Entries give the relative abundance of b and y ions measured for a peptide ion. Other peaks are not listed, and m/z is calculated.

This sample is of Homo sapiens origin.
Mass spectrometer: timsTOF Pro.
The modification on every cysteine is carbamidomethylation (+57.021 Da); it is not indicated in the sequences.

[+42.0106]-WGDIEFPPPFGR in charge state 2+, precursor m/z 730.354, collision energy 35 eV
379.209 45 y3
401.146 48 b3
476.262 40 y4
514.230 25 b4
573.314 37 y5
643.272 30 b5
670.367 100 y6
790.341 33 b6
817.436 57 y7
887.393 20 b7
946.478 5 y8
1059.562 20 y9
1174.589 31 y10
1231.611 18 y11

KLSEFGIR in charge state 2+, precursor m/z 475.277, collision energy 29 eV
288.203 15 y2
345.224 22 y3
458.261 17 b4
492.293 55 y4
605.329 12 b5
621.336 26 y5
662.351 23 b6
708.367 95 y6
775.435 18 b7
821.452 100 y7

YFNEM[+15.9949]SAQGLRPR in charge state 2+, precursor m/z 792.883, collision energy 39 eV
272.172 59 y2
311.139 74 b2
425.182 56 b3
428.273 92 y3
541.357 58 y4
554.225 74 b4
726.437 88 y6
797.474 100 y7
884.506 49 y8
1031.542 44 y9
1313.594 74 b11

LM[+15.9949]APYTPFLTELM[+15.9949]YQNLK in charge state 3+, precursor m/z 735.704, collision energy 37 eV
260.197 61 y2
261.127 18 b2
332.164 50 b3
374.240 39 y3
406.702 55 y6(2+)
502.298 31 y4
578.289 47 y9(2+)
592.280 32 b5
634.831 46 y10(2+)
665.362 56 y5
693.328 100 b6
708.366 23 y11(2+)
756.892 57 y12(2+)
790.380 38 b7
807.416 79 y13(2+)
812.397 44 y6
925.481 42 y7
937.449 8 b8
937.474 37 y15(2+)
1050.533 38 b9
1054.524 23 y8
1155.571 17 y9
1268.656 18 y10
1280.623 53 b11
1415.724 26 y11

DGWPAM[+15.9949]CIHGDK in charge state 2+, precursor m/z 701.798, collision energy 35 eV
319.161 10 y3
359.135 86 b3
456.188 56 b4
456.220 42 y4
569.304 11 y5
674.260 12 b6
729.335 76 y6
876.370 27 y7
947.407 46 y8
1044.460 100 y9
1141.455 53 b10

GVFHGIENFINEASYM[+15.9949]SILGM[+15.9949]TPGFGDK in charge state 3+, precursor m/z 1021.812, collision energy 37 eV
262.140 9 y2
319.161 75 y3
519.750 61 y10(2+)
523.251 57 y5
557.788 31 b10(2+)
611.330 34 b6
620.304 73 y6
679.330 52 b12(2+)
693.326 70 y13(2+)
721.352 97 y7
740.373 54 b7
818.373 40 y15(2+)
853.892 39 y16(2+)
868.387 27 y8
913.414 78 b16(2+)
925.408 44 y9
956.930 91 b17(2+)
975.435 50 y18(2+)
1001.484 44 b9
1013.472 52 b18(2+)
1038.492 100 y10
1070.014 82 b19(2+)
1098.525 55 b20(2+)
1114.568 45 b10
1151.577 25 y11
1172.043 45 b21(2+)
1222.567 46 b22(2+)
1238.609 29 y12
1357.654 29 b12
1373.138 45 b25(2+)
1401.649 9 b26(2+)
1428.691 43 b13
1515.723 24 b14

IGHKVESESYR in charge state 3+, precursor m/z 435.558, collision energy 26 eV
321.148 22 y5(2+)
338.182 30 y2
425.214 45 y3
435.204 44 y7(2+)
436.267 38 b4
499.251 40 y8(2+)
535.335 35 b5
554.257 52 y4
596.291 50 y10(2+)
641.289 100 y5
664.378 42 b6
770.332 48 y6
869.400 38 y7
997.495 29 y8

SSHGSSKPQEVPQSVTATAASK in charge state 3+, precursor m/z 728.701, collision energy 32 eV
369.152 11 b4
376.219 20 y4
448.715 23 b9(2+)
456.184 9 b5
477.267 19 y5
513.236 52 b10(2+)
530.785 100 y11(2+)
548.304 29 y6
562.770 82 b11(2+)
580.320 41 y12(2+)
611.297 30 b12(2+)
649.352 14 y7
671.311 23 b7
675.326 23 b13(2+)
748.420 5 y8
757.396 31 y15(2+)
835.452 29 y9
908.476 37 y18(2+)
936.987 26 y19(2+)
963.511 18 y10
1025.465 23 b10
1060.563 28 y11
1124.533 35 b11
1159.632 12 y12

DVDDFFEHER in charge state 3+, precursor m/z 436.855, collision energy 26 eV
215.103 27 b2
304.162 67 y2
359.169 35 y5(2+)
432.704 21 y6(2+)
441.220 42 y3
490.217 25 y7(2+)
547.731 37 y8(2+)
570.263 100 y4
717.331 93 y5
864.400 15 y6
979.427 15 y7